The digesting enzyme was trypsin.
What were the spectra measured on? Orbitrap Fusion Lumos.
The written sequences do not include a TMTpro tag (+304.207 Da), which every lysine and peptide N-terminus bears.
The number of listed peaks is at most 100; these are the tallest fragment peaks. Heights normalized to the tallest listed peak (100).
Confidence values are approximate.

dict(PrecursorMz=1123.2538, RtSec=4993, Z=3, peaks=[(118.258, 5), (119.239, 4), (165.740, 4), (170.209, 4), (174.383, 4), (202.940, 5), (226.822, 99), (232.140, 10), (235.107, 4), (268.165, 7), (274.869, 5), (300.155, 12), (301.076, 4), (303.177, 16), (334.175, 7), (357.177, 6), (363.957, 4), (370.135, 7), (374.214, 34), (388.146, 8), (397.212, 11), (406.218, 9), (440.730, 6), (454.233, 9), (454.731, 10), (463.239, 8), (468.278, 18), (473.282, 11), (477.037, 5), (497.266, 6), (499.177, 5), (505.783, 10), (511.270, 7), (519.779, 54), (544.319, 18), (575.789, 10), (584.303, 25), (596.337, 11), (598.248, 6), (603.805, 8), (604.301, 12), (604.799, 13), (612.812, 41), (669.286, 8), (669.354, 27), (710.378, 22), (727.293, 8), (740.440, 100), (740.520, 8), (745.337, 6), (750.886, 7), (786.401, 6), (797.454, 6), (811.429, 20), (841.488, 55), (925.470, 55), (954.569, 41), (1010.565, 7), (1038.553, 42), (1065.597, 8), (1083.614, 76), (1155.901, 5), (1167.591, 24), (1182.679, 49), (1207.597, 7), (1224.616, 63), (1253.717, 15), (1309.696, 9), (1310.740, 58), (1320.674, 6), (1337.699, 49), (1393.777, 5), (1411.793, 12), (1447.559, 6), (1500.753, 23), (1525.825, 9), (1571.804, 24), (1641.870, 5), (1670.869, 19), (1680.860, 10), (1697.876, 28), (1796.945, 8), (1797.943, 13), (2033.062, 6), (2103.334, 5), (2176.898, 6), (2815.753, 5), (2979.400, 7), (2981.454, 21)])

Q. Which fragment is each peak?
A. 232.140 = y2, 235.107 = internal YA, 268.165 = internal PVA, 300.155 = internal IEG, 303.177 = y3, 334.175 = internal GIY, 357.177 = internal NIE, 374.214 = y4, 388.146 = internal GDNT, 468.278 = b1, 473.282 = y5, 544.319 = y6, 596.337 = b2, 710.378 = b3, 740.440 = y8, 811.429 = b4, 841.488 = y9, 925.470 = b5, 954.569 = y10, 1038.553 = b6, 1065.597 = y11-H2O, 1083.614 = y11, 1167.591 = b7, 1182.679 = y12, 1207.597 = b8-NH3, 1224.616 = b8, 1253.717 = y13, 1309.696 = a9, 1310.740 = y14, 1320.674 = b9-NH3, 1337.699 = b9, 1393.777 = y15-H2O, 1411.793 = y15, 1500.753 = b10, 1525.825 = y16, 1571.804 = b11, 1670.869 = b12, 1680.860 = y18-NH3, 1697.876 = y18, 1796.945 = y19, 1797.943 = y19+i

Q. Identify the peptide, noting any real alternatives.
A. YQNTNIEGIYAVGDNTGAVELTPVAVAAGR (confidence 99%)

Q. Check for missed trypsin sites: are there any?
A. No missed cleavages.

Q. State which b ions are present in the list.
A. b1, b2, b3, b4, b5, b6, b7, b8, b9, b10, b11 and b12.